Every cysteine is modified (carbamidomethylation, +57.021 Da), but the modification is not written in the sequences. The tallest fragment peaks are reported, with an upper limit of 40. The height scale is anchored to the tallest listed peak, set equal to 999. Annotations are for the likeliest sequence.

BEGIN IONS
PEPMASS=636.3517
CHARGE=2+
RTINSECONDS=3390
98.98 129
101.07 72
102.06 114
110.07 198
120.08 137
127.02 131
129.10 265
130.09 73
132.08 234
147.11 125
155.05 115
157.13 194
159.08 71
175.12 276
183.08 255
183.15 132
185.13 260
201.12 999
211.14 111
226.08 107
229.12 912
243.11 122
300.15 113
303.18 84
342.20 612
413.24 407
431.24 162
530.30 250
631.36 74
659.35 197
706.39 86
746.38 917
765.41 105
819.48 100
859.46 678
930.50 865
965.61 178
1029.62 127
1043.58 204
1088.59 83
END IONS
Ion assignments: [(175.12, "y1+"), (303.18, "y2+"), (431.24, "y3+"), (530.30, "y4+"), (659.35, "y5+"), (746.38, "y6+"), (859.46, "y7+"), (930.50, "y8+"), (1043.58, "y9+"), (229.12, "b2+"), (342.20, "b3+"), (413.24, "b4+"), (201.12, "a2+"), (157.13, "internal IA-CO"), (185.13, "internal IA"), (101.07, "Q immonium"), (102.06, "E immonium")]
Ranked matches:
1) DIIALSEVQQR (0.99)
Modifications: none | Molecular formula: C54H94N16O19 | Theoretical neutral mass: 1270.6881 Da | Error: +0.6 ppm | Matched intensity: 70% | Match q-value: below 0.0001 | Stretches of unproven order: D1-I2

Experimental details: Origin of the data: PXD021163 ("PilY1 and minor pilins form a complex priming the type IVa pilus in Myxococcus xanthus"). This one is from Myxococcus xanthus DK 1622. Sample conditions: strain: DK1622 derivative. Digestion protease: trypsin. For these measurements the instrument was Q Exactive.